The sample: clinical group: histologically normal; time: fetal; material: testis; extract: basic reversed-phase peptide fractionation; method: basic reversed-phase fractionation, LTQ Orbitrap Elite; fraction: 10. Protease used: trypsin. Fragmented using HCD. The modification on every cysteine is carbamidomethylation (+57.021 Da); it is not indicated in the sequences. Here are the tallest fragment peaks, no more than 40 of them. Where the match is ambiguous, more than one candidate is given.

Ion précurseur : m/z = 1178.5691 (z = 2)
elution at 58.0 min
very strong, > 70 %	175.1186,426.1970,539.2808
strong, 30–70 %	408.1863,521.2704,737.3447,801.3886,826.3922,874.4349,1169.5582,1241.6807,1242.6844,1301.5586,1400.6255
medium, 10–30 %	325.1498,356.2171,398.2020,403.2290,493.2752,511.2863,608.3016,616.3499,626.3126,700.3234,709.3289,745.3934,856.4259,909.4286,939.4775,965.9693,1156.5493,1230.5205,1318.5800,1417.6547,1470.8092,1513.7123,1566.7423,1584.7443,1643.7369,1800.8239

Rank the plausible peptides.
(pyro)-QVNTISEAIVAEEDEEGRLDR
Certainty: very high, 99%

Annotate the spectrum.
175.1186: y1 | 539.2808: b5 | 426.1970: b4 | 408.1863: b4-H2O | 521.2704: b5-H2O | 826.3922: b8 | 1169.5582: precursor-H2O++ | 874.4349: y7 | 801.3886: y14++ | 1400.6255: y12-NH3 | 1301.5586: y11-NH3 | 737.3447: b7-H2O | 325.1498: b3 | 616.3499: y5 | 1800.8239: y16-NH3 | 939.4775: b9 | 856.4259: y7-H2O | 909.4286: y16++ | 511.2863: a5 | 745.3934: y6 | 398.2020: a4 | 1417.6547: y12 | 1513.7123: y13-NH3 | 1318.5800: y11 | 608.3016: b6-H2O | 709.3289: y12++ | 700.3234: y12-H2O++ | 403.2290: y3 | 1584.7443: y14-NH3 | 626.3126: b6 | 965.9693: y17++ | 1230.5205: y10-NH3

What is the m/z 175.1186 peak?
The ion at m/z 175.1186 is y1, corresponding to the last residue (R), charge 1+.

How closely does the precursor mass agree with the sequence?
With a calculated m/z of 1178.5668, the error comes to +2.0 ppm.